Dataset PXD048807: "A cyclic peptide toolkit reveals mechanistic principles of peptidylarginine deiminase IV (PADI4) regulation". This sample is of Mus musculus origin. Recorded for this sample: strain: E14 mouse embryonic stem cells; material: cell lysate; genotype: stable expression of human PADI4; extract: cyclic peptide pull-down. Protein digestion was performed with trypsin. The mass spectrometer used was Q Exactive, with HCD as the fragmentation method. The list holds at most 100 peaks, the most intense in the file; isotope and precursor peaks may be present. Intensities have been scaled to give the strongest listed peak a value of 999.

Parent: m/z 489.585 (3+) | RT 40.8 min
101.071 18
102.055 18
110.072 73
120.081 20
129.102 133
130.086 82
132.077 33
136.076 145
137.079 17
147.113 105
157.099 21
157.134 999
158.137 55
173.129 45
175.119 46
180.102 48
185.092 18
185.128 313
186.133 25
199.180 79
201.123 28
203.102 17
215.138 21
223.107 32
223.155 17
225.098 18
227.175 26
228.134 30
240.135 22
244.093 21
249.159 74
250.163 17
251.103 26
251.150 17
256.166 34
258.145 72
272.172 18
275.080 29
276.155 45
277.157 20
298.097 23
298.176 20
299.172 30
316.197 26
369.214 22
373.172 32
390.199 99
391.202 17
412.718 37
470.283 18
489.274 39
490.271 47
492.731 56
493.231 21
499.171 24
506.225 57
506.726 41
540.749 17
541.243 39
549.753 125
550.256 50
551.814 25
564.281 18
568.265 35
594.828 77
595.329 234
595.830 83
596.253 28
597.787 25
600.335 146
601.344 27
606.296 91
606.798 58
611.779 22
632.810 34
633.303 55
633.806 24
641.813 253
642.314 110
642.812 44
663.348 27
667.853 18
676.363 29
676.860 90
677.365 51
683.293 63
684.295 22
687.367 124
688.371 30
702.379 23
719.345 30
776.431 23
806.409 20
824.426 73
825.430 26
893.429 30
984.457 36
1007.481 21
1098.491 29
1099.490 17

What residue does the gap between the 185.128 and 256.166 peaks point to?
Gap of 71.038 observed, consistent with residue mass 71.037 for alanine (A).

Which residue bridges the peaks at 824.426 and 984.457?
The step is 160.031; cysteine (C) with carbamidomethylation has residue mass 160.031 and matches it.

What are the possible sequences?
#1 ALALNC[Carbamidomethyl]HSPINEK [0.99]

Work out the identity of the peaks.
102.055 -> immonium E | 110.072 -> immonium H | 129.102 -> y1-H2O | 130.086 -> y1-NH3 | 147.113 -> y1 | 157.099 -> int(SP-CO) | 157.134 -> a2 | 158.137 -> a2 isotope | 185.092 -> int(SP) | 185.128 -> b2 | 186.133 -> b2 isotope | 225.098 -> int(HS) | 228.134 -> int(LN) | 244.093 -> int(NE) | 256.166 -> b3 | 258.145 -> y2-H2O | 275.080 -> int(NC[Carbamidomethyl]) | 276.155 -> y2 | 277.157 -> y2 isotope | 298.097 -> int(C[Carbamidomethyl]H) | 298.176 -> int(SPI) | 299.172 -> int(ALN) | 373.172 -> y3-NH3 | 390.199 -> y3 | 391.202 -> y3 isotope | 412.718 -> y7++ | 492.731 -> y8++ | 493.231 -> y8++ isotope | 499.171 -> int(NC[Carbamidomethyl]HS) | 540.749 -> y9-H2O++ | 541.243 -> y9-NH3++ | 549.753 -> y9++ | 550.256 -> y9++ isotope | 597.787 -> y10-NH3++ | 600.335 -> y5 | 606.296 -> y10++ | 606.798 -> y10++ isotope | 632.810 -> y11-H2O++ | 633.303 -> y11-NH3++ | 633.806 -> y11-NH3++ isotope | 641.813 -> y11++ | 642.314 -> y11++ isotope | 642.812 -> y11++ 2nd isotope | 687.367 -> y6 | 688.371 -> y6 isotope | 806.409 -> y7-H2O | 824.426 -> y7 | 825.430 -> y7 isotope | 984.457 -> y8 | 1098.491 -> y9 | 1099.490 -> y9 isotope

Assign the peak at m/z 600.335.
The m/z 600.335 peak is y5, meaning the last 5 residues (PINEK), charge 1+.

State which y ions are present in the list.
y1, y2, y3, y5, y6, y7, y8, y9, y10 and y11.